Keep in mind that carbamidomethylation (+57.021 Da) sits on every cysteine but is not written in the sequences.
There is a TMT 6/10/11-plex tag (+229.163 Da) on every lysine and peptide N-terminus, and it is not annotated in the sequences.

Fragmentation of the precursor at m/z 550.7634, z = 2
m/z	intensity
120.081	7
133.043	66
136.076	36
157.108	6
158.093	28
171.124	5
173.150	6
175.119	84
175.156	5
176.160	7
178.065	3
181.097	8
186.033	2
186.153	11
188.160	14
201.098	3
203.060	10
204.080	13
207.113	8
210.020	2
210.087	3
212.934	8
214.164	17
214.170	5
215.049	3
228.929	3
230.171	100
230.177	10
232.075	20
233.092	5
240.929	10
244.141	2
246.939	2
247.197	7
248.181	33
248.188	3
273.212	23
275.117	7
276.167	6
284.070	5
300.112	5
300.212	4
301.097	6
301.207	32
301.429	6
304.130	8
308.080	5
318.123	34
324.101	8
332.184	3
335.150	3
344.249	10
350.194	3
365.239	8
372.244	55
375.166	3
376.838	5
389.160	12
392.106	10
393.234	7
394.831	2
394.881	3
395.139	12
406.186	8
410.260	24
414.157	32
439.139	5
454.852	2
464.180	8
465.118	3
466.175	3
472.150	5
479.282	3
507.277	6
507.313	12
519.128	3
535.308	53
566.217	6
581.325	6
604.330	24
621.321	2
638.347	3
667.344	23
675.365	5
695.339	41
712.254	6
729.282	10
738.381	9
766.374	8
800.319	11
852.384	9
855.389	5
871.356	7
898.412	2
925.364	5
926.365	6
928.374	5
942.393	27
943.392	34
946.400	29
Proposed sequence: AAYCACR (99%)
Calculated monoisotopic mass: 1099.5106 Da
Error: +1.5 ppm
Explained intensity: 54%
Backbone bonds with an ion: 6 of 6
From protein: Prolow-density lipoprotein receptor-related protein 1 (Lrp1, Q91ZX7)
Protein positions: 3805-3811
Observed mass: 1099.512 Da
Stretches of unproven order: none
Peak labels: 175.12 y1+ | 335.15 y2+ | 406.19 y3+ | 566.22 y4+ | 729.28 y5+ | 800.32 y6+ | 301.21 b1+ | 372.24 b2+ | 535.31 b3+ | 695.34 b4+ | 766.37 b5+ | 157.11 y1-H2O+ | 158.09 y1-NH3+ | 318.12 y2-NH3+ | 389.16 y3-NH3+ | 712.25 y5-NH3+ | 273.21 a1+ | 344.25 a2+ | 507.31 a3+ | 667.34 a4+ | 738.38 a5+ | 392.11 internal CAC | 395.14 internal AYC | 466.18 internal AYCA | 133.04 Imm-C(cam) | 136.08 Imm-Y | 230.17 intact tag

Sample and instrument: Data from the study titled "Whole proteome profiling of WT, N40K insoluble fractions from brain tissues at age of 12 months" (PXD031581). Source organism: Mus musculus. Hippocampus extracted with RIPA; insoluble pellet in 8 M urea/2% SDS, in-gel digestion, TMT labeling, basic pH RP-HPLC into 80 fractions, 2.5 h C18 nanoLC gradient, Q Exactive HF data-dependent MS/MS. Sample conditions: run type: fraction series; material: hippocampus; time: 12 months of age; extract: RIPA-insoluble fraction (8 M urea, 2% SDS); tmt mix: wild type and N40K transgenic; fraction: 36. Protein digestion was performed with trypsin. MS instrument: Q Exactive HF | fragmentation: HCD.